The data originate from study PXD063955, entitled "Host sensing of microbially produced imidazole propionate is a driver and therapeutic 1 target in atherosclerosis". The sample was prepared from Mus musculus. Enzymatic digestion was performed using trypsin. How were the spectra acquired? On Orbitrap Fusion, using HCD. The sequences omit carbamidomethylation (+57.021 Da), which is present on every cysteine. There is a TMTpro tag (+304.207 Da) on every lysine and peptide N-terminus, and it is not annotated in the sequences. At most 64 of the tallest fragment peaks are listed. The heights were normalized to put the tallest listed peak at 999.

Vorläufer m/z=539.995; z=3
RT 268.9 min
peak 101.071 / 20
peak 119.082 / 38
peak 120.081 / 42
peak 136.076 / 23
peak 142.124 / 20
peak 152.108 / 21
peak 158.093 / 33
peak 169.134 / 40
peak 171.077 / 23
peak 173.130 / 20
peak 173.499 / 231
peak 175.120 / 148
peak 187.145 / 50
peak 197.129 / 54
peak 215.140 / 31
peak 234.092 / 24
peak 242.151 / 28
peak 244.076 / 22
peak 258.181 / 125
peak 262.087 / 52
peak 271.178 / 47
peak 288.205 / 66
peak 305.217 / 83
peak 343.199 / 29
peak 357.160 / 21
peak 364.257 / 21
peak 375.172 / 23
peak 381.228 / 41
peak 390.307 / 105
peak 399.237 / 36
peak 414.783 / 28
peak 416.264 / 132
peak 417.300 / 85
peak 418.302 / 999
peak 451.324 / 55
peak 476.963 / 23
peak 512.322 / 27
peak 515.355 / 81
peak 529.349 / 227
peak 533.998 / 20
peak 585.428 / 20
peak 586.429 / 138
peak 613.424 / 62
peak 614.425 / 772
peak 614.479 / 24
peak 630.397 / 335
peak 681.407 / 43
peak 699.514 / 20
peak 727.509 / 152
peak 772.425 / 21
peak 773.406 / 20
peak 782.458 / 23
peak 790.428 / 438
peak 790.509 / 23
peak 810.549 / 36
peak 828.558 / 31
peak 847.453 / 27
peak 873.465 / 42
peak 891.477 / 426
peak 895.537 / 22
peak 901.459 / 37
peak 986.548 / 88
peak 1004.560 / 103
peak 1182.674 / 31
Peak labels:
175.120	y1
288.205	y2
416.264	y3
529.349	y4
630.397	y5
790.428	y6
891.477	y7
1004.560	y8
418.302	b1
515.355	b2
614.425	b3
727.509	b4
828.558	b5
158.093	y1-NH3
271.178	y2-NH3
399.237	y3-NH3
512.322	y4-NH3
772.425	y6-H2O
773.406	y6-NH3
873.465	y7-H2O
986.548	y8-H2O
1182.674	y10-H2O
810.549	b5-H2O
390.307	a1
586.429	a3
699.514	a4
533.998	parent-H2O+++
169.134	int(PV-CO)
187.145	int(LT-CO)
197.129	int(PV)
215.140	int(LT)
234.092	int(TC-CO)
242.151	int(LQ)
244.076	int(TC-H2O)
262.087	int(TC)
343.199	int(TLQ)
357.160	int(LTC-H2O)
375.172	int(LTC)
101.071	Imm-Q
305.217	tag ion
Shortlist:
1. LPVLTCTLQLR | near certain, 99%
Modifications: only the fixed ones
Elemental formula: C66[13C]7H129N17[15N]2O19S
Theoretical neutral mass: 1616.9608 Da
Matched intensity: 82%
Cleavages seen: 10 of 10
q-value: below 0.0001
Stretches of unproven order: none